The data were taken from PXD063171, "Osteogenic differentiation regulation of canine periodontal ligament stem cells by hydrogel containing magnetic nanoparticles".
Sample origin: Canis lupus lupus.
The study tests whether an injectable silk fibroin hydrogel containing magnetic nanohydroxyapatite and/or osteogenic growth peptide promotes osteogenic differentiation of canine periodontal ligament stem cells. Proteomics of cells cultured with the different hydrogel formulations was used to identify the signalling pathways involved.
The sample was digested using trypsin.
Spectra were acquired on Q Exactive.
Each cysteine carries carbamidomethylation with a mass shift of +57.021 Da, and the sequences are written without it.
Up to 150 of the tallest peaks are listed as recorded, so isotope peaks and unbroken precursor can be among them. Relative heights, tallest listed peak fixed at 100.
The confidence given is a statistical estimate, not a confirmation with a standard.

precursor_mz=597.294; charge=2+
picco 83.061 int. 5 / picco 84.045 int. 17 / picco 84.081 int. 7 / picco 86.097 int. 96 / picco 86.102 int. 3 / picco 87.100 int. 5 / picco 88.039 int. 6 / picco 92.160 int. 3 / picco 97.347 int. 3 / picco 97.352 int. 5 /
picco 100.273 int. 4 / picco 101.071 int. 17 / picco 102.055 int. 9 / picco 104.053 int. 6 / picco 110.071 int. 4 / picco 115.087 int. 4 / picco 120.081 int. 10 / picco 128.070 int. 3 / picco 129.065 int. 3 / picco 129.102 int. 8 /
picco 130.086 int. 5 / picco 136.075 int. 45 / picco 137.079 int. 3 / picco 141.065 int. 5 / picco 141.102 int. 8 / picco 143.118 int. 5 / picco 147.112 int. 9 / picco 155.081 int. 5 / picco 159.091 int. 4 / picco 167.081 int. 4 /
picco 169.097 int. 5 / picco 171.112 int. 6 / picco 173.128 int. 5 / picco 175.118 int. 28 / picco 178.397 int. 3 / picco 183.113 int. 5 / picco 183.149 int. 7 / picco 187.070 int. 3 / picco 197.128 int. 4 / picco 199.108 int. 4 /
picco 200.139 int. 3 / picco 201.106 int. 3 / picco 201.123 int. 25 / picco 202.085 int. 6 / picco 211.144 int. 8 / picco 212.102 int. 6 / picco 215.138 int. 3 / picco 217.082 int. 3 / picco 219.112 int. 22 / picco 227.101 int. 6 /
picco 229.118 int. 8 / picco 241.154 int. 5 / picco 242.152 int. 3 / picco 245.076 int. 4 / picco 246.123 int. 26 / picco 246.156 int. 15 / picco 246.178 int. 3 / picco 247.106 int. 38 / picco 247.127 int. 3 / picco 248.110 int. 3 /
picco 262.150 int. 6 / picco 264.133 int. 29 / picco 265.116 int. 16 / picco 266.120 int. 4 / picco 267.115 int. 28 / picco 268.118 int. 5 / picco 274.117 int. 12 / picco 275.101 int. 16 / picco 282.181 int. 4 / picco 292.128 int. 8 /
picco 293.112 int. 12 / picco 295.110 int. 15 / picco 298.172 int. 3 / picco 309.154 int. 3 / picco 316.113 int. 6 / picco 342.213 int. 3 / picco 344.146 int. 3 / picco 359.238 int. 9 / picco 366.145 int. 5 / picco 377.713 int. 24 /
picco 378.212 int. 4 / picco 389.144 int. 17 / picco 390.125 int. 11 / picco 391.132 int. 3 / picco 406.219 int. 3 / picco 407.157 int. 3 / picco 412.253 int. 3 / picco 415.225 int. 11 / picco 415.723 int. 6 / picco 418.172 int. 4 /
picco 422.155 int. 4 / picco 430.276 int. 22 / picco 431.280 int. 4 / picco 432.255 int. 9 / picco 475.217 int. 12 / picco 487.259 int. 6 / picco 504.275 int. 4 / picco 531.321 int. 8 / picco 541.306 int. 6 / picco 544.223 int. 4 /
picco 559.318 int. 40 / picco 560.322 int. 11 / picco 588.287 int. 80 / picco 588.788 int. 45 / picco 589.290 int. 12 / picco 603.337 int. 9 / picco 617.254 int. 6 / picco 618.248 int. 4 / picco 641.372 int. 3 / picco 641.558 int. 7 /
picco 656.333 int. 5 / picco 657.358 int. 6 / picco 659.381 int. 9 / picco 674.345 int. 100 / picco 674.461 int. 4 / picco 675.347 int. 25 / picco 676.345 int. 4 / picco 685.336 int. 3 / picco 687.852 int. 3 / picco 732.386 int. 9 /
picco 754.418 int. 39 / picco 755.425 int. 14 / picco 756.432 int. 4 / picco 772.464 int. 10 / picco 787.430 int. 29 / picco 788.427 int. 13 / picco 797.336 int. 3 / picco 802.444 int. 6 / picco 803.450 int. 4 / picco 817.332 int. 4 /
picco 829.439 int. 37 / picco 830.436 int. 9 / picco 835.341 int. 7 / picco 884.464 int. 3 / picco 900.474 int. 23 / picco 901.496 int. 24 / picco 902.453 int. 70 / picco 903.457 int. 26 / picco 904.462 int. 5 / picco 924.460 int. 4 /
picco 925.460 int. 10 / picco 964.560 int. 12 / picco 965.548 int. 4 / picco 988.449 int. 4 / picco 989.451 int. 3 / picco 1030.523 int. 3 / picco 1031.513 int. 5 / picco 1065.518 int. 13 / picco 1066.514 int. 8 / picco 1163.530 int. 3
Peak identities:
175.12: y1 +R
246.16: y2 +A
359.24: y3 +I
430.28: y4 +A
559.32: y5 +E
674.35: y6 +D
787.43: y7 +I
902.45: y8 +D
1065.52: y9 +Y
292.13: b2 +QY
407.16: b3 +D
835.34: b7
342.21: y3-NH3
541.31: y5-H2O
656.33: y6-H2O
274.12: b2-H2O
275.10: b2-NH3
389.14: b3-H2O
390.13: b3-NH3
617.25: b5-H2O
817.33: b7-H2O
101.07: a1
264.13: a2
588.29: parent-H2O²⁺
201.12: int. DI-CO
217.08: int. DE-CO
229.12: int. DI
245.08: int. DE
316.11: int. DEA
344.15: int. DID
84.05: E-H2O immonium
86.10: L/I immonium
88.04: D immonium
102.06: E immonium
136.08: Y immonium
87.10: L/I immonium+i
137.08: Y immonium+i
391.13: b3-NH3+i
431.28: y4+i
560.32: y5+i
588.79: parent-H2O²⁺+i
589.29: parent-H2O²⁺+2i
675.35: y6+i
676.35: y6+2i
788.43: y7+i
903.46: y8+i
904.46: y8+2i
1066.51: y9+i
Best match: QYDIDEAIAR, probability 99%
Elemental formula: C51H80N14O19
Monoisotopic mass: 1192.5724 Da
Cleavages seen: 9 of 9
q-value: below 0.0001
Species: Canis lupus
Order not shown by the fragments: none